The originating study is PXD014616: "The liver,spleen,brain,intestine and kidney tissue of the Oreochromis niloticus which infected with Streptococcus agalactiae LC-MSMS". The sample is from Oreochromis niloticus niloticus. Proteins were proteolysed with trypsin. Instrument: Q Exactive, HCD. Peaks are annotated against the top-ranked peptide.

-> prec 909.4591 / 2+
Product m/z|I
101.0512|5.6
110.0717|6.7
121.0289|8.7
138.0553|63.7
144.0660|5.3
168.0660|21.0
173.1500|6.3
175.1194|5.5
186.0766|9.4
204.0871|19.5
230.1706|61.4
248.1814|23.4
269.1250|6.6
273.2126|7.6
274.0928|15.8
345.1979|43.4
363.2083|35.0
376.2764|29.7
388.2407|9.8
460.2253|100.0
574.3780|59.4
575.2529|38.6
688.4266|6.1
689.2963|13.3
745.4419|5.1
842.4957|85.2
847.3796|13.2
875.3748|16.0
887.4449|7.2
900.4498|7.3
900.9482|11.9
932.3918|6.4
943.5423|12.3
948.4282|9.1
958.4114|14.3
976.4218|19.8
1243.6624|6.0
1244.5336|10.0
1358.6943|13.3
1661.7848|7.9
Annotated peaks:
mz,ion
376.2764,y1 +K[+229.1629]
574.3780,y3 +PT
688.4266,y4 +N
745.4419,y5 +G
842.4957,y6 +P
943.5423,y7 +T
1243.6624,y9 +NW
1358.6943,y10 +D
345.1979,b1 +[+229.1629]-D
460.2253,b2 +N[+0.9840]
575.2529,b3 +D
689.2963,b4 +N
875.3748,b5 +W
976.4218,b6 +T
1244.5336,b9 +PGN
958.4114,b6-18
847.3796,a5
948.4282,a6
900.4498,precursor-18^2
900.9482,precursor-17^2
269.1250,internal PGN
230.1706,tag ion
Best candidate: [+229.1629]-DN[+0.9840]DNWTPGNPTK[+229.1629]
Confidence: near certain, 99%
Next best: none
Modifications: a TMT 6/10/11-plex tag on the N-terminus, deamidation on N2 and a TMT 6/10/11-plex tag on K12; Precursor mass error: +2.1 ppm; Matched intensity: 69%; Protein's organism: Oreochromis niloticus; Neutral mass: 1816.904 Da; Stretches of unproven order: P10-T11